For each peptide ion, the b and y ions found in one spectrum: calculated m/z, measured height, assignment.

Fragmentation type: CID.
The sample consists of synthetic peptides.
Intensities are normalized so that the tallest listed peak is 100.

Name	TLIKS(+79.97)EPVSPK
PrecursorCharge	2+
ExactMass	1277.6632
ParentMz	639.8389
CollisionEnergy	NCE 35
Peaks
215.139|24.00 (b2)
244.166|37.01 (y2)
312.162|6.00 (b5++)
328.223|21.00 (b3)
328.684|3.00 (y6++)
331.198|43.99 (y3)
376.683|2.00 (b6++)
412.184|13.00 (y7++)
425.210|24.00 (b7++)
430.266|5.00 (y4)
456.318|14.00 (b4)
474.744|22.00 (b8++)
476.231|30.00 (y8++)
518.260|8.00 (b9++)
527.319|75.98 (y5)
532.773|100.00 (y9++)
566.786|14.00 (b10++)
589.315|12.00 (y10++)
623.316|26.00 (b5)
656.361|27.00 (y6)
752.359|2.00 (b6)
823.360|41.99 (y7)
849.412|1.00 (b7)
948.480|13.00 (b8)
951.455|24.00 (y8)
1035.512|17.00 (b9)
1064.539|21.00 (y9)
1132.565|4.00 (b10)

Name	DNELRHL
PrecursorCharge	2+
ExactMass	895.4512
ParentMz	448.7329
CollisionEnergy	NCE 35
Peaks
132.102|1.49 (y1)
230.077|20.90 (b2)
269.161|16.42 (y2)
269.677|2.98 (y4++)
334.198|14.93 (y5++)
359.120|16.42 (b3)
383.186|61.18 (b6++)
391.219|100.00 (y6++)
425.262|44.78 (y3)
538.346|55.22 (y4)
628.305|25.37 (b5)
667.389|29.86 (y5)
765.364|20.90 (b6)

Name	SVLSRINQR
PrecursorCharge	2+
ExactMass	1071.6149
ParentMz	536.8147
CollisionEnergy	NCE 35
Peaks
175.119|47.07 (y1)
187.108|54.88 (b2)
300.192|17.65 (b3)
303.178|21.57 (y2)
343.706|9.80 (y5++)
385.730|1.96 (b7++)
387.224|33.33 (b4)
417.220|62.74 (y3)
443.764|41.19 (y7++)
449.759|5.88 (b8++)
493.299|13.72 (y8++)
530.305|100.00 (y4)
543.325|39.21 (b5)
656.409|25.49 (b6)
686.406|9.80 (y5)
770.452|54.88 (b7)
773.438|7.84 (y6)
886.522|5.88 (y7)
898.510|88.23 (b8)

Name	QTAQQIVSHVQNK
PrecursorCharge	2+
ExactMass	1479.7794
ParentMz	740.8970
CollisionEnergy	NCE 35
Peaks
230.114|2.20 (b2)
261.156|12.08 (y2)
301.151|5.49 (b3)
389.214|14.28 (y3)
429.209|7.69 (b4)
488.283|23.07 (y4)
497.259|1.10 (b9++)
526.796|3.30 (y9++)
557.268|3.30 (b5)
590.825|4.39 (y10++)
610.823|2.20 (b11++)
625.342|30.76 (y5)
626.344|29.66 (y11++)
667.844|9.89 (b12++)
670.352|6.59 (b6)
676.868|15.38 (y12++)
712.374|100.00 (y6)
769.420|8.79 (b7)
811.442|72.51 (y7)
856.452|3.30 (b8)
924.526|37.35 (y8)
993.511|7.69 (b9)
1052.585|17.58 (y9)
1092.580|18.68 (b10)
1180.643|8.79 (y10)
1220.638|12.08 (b11)
1251.680|7.69 (y11)
1334.681|3.30 (b12)
1352.728|2.20 (y12)

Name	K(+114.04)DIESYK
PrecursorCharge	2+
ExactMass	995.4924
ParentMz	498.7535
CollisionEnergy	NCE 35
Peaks
147.113|6.00 (y1)
300.653|14.00 (b4++)
310.176|12.00 (y2)
344.169|1.00 (b5++)
358.172|27.00 (b2)
397.208|60.01 (y3)
425.701|3.00 (b6++)
471.256|100.00 (b3)
526.251|34.01 (y4)
600.299|24.00 (b4)
639.335|74.02 (y5)
687.331|10.00 (b5)
754.362|30.00 (y6)
850.394|20.00 (b6)

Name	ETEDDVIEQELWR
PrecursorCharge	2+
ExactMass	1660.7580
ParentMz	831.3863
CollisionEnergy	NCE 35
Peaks
360.140|3.00 (b3)
361.198|35.01 (y2)
474.282|18.01 (y3)
475.167|6.00 (b4)
590.194|4.00 (b5)
603.325|34.01 (y4)
689.262|20.00 (b6)
716.341|6.00 (y11++)
731.383|36.01 (y5)
766.865|6.00 (y12++)
802.346|23.00 (b7)
860.426|100.00 (y6)
931.389|11.00 (b8)
973.510|91.02 (y7)
1059.448|10.00 (b9)
1072.579|14.00 (y8)
1187.605|8.00 (y9)
1188.490|13.00 (b10)
1301.574|21.00 (b11)
1302.632|17.00 (y10)
1431.675|3.00 (y11)
1487.654|13.00 (b12)

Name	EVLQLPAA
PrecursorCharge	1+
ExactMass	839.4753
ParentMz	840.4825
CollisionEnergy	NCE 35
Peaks
258.145|2.00 (y3)
342.202|5.00 (b3)
371.229|9.00 (y4)
470.261|10.00 (b4)
499.287|4.00 (y5)
583.345|100.00 (b5)
612.372|3.00 (y6)
680.398|3.00 (b6)
751.435|10.00 (b7)